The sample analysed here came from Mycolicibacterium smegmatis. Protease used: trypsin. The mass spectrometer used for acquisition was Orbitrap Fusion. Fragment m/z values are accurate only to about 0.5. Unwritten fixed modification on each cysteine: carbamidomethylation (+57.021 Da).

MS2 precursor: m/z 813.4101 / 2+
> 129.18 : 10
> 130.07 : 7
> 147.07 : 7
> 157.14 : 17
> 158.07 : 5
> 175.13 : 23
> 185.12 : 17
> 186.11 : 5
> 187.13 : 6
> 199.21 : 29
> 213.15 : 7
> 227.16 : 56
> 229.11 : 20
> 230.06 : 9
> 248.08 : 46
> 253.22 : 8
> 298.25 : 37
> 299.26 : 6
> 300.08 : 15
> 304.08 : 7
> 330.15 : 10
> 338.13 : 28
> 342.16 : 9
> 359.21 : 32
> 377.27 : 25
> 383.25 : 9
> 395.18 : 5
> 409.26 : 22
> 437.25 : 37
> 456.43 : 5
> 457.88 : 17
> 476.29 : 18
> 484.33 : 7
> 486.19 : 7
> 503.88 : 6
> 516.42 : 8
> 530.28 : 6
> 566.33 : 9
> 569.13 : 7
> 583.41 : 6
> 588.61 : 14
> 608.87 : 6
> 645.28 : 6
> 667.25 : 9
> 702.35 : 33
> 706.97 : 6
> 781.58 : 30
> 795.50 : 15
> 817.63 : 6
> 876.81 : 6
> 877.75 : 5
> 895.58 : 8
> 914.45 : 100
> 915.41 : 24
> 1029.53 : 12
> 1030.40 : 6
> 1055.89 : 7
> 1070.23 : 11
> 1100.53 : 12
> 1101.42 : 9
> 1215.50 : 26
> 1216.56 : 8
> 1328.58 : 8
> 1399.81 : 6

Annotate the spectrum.
m/z 175.13: y1+
m/z 645.28: y6+
m/z 702.35: y7+
m/z 409.26: y8++
m/z 914.45: y9+
m/z 457.88: y9++
m/z 1029.53: y10+
m/z 1100.53: y11+
m/z 1215.50: y12+
m/z 1328.58: y13+
m/z 1399.81: y14+
m/z 227.16: b2+
m/z 298.25: b3+
m/z 157.14: y1-H2O+
m/z 199.21: a2+
m/z 383.25: a4+
m/z 915.41: y9+ 13C
m/z 1030.40: y10+ 13C
m/z 1101.42: y11+ 13C
m/z 1216.56: y12+ 13C

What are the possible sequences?
- ILAIDADPDGGNLADR (0.99)

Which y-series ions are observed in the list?
y1, y6, y7, y8, y9, y10, y11, y12, y13 and y14.